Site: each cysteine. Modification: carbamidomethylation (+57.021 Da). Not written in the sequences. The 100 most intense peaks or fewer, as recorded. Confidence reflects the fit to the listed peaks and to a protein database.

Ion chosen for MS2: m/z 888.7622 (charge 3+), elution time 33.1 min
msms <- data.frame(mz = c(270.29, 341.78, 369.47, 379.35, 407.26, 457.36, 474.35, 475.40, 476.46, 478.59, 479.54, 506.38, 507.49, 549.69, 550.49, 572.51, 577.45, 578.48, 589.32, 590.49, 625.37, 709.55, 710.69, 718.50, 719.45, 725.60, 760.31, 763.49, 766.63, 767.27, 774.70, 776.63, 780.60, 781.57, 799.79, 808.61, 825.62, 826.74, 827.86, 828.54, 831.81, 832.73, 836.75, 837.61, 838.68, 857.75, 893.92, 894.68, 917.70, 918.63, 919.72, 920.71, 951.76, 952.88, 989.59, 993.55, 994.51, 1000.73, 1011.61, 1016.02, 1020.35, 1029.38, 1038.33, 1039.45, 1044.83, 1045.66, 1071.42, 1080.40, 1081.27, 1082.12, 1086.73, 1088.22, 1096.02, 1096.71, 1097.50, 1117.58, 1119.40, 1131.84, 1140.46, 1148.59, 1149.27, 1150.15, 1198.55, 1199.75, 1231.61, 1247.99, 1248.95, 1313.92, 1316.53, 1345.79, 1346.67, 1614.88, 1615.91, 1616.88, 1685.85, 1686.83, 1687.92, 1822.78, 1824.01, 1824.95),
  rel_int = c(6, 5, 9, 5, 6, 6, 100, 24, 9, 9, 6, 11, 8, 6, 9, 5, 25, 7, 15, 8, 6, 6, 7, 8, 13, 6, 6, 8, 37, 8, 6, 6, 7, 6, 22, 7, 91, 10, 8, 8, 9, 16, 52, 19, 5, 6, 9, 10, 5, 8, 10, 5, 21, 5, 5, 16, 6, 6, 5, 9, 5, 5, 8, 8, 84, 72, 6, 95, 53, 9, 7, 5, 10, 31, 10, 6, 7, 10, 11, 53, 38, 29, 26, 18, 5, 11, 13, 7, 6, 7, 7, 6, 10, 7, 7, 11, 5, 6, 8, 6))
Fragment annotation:
270.29	b3
457.36	y5-NH3
474.35	y5
475.40	y5 M+1
506.38	b5
577.45	b6
578.48	b6 M+1
589.32	y6
718.50	y7
763.49	b8
836.75	y17^2
893.92	y18^2
917.70	b19^2
918.63	y9
951.76	y19^2
989.59	y10
993.55	b10
994.51	b10 M+1
1016.02	y20^2
1044.83	y21^2
1080.40	y22^2
1096.02	b22^2
1117.58	y11
1148.59	y23^2
1198.55	y24^2
1231.61	y12
1247.99	y25^2
1345.79	y14
Likeliest peptide: AVVVHAGEDDLGRGGNQASLEN[Deamidated]GNAGR (0.95)
Calculated mass: 2663.2648 Da | Mass error: -0.0 ppm | Intensity explained: 42% | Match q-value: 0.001 | Observed mass: 2663.265 Da | Order not fixed by the main ion series: A1-V2, L11-R13, G23-R27

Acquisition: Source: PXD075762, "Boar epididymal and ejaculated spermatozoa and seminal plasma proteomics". This one is from Sus scrofa domesticus. SDS protein extraction, SDS-PAGE (4-20%) cut into 20 bands, in-gel digestion, C18 zip-tip cleanup; nanoLC (PepMap C18 50 cm, 90 min gradient) on LTQ Orbitrap Velos, positive DDA top-20 CID. Sample conditions: strain: Pietrain; material: epididymal spermatozoa; health: mature fertile; fraction: gel band 14; extract: SDS extraction, SDS-PAGE in-gel tryptic digest. The proteins had been digested by trypsin. Measured on LTQ Orbitrap Velos (CID). Fragment m/z values are accurate only to about 0.5.